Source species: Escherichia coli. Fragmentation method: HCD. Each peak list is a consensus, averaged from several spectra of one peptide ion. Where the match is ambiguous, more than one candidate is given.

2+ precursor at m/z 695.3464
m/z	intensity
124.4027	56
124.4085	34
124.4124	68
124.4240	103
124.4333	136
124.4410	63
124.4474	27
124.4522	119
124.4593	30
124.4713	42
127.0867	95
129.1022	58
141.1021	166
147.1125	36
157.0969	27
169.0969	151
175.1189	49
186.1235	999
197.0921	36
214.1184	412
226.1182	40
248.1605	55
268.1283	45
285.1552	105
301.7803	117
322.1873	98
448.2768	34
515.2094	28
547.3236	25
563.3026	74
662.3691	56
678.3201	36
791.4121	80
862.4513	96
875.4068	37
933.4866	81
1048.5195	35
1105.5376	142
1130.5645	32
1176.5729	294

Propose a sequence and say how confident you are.
NVAGDAAEVS[Formyl]SITK (probable) / NVAGDAAEVSS[Formyl]ITK (unlikely)

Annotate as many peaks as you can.
y1-H2O (129.1022), y1 (147.1125), a2 (186.1235), b2-NH3 (197.0921), b2 (214.1184), y2 (248.1605), b3-NH3 (268.1283), b3 (285.1552), y4 (448.2768), y5 (563.3026), y6 (662.3691), y7 (791.4121), y8 (862.4513), y9 (933.4866), y10 (1048.5195), y11 (1105.5376), y12 (1176.5729)

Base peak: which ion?
The peak at m/z 186.1235 is assigned to a2, which represents the first 2 residues (NV), charge 1+, minus CO.

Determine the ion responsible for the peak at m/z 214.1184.
mz=214.1184; ion=b2; description=the first 2 residues (NV), charge 1+

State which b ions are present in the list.
b2 and b3.